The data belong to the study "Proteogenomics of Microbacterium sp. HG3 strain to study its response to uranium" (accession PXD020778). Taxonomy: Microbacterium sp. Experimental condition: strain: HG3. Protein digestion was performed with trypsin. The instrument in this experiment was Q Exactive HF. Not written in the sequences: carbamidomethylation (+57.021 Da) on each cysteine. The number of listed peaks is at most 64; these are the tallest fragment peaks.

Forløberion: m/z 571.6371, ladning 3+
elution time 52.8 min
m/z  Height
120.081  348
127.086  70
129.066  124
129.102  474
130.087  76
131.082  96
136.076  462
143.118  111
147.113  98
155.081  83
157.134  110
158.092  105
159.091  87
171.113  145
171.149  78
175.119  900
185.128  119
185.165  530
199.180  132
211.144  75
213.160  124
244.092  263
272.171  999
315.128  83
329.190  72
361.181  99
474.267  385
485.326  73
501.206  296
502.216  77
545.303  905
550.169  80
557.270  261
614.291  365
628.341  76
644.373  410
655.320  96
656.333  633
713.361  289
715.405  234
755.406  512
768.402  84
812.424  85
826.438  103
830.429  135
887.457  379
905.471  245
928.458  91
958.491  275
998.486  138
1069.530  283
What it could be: {"GRDVEVVAGDAVAIADR": "99%"}
Formula: C71H121N23O26
Theoretical neutral mass: 1711.8853 Da
Matched intensity: 56%
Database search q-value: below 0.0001
Observed mass: 1711.889 Da
Stretches of unproven order: G1-E5, A15-D16
Assignments:
- y5, 545.303
- y1, 175.119
- b6, 656.333
- b7, 755.406
- y6, 644.373
- y4, 474.267
- y9, 887.457
- b11, 1069.530
- y10, 958.491
- internal-AGD, 244.092
- b5, 557.270
- y7, 715.405
- internal-VA, 171.113
- b10, 998.486
- y8, 830.429
- internal-AG, 129.066
- internal-AI, 185.128
- internal-VA-CO, 143.118
- internal-AI-CO, 157.134
- y1-NH3, 158.092
- b8, 826.438
- y3, 361.181
- y8-H2O, 812.424
- internal-AGDA, 315.128
- a6, 628.341